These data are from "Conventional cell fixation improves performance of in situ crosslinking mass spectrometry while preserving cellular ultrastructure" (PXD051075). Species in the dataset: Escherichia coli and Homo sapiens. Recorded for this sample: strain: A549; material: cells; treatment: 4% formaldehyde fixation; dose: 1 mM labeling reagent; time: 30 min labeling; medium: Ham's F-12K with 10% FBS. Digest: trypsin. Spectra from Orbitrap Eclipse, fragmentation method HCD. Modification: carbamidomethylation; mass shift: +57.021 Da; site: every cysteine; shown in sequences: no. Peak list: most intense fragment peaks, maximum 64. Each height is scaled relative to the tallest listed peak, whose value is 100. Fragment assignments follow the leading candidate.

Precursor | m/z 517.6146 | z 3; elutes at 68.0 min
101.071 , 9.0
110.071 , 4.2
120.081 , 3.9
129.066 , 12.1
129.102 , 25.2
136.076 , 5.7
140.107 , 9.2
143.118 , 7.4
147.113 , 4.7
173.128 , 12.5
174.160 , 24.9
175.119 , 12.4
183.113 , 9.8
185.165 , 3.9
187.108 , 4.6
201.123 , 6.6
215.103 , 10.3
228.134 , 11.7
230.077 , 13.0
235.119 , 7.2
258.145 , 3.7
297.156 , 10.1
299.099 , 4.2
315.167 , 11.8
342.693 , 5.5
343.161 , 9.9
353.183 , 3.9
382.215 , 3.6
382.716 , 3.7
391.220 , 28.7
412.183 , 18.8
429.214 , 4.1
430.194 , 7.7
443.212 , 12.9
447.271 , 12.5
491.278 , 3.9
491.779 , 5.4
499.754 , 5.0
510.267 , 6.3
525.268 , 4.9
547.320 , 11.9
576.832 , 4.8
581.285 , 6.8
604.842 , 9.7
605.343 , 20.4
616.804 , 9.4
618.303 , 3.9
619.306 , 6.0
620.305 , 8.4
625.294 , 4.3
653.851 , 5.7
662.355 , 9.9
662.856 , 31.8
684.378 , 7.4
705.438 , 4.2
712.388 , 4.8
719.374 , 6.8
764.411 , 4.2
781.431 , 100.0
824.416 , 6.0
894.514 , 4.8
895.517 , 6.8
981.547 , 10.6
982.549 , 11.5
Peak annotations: 175.119 (y1 +R) | 547.320 (y4 +STK(+56.03)) | 684.378 (y5 +H) | 342.693 (y5^2) | 781.431 (y6 +P) | 391.220 (y6^2) | 894.514 (y7 +I) | 981.547 (y8 +S) | 491.278 (y8^2) | 604.842 (y11^2 +GGL) | 662.355 (y12^2 +D) | 129.066 (b2 +GA) | 228.134 (b3 +V) | 343.161 (b4 +D) | 764.411 (y6-17) | 382.215 (y6-18^2) | 101.071 (a2) | 315.167 (a4) | 230.077 (internal DGG) | 258.145 (internal GLS) | 510.267 (internal HSTK(+56.03)) | 110.071 (immonium H) | 982.549 (y8 iso1)
Likeliest peptide: GAVDGGLSIPHSTK(+56.03)R
Probability correct: 85%
Other contenders: something else (confidence 15%)
Modified residues: propionylation on K14
Matched intensity: 46%
Species: Homo sapiens
Order not fixed by the main ion series: G1-A2, G5-L7, S12-K14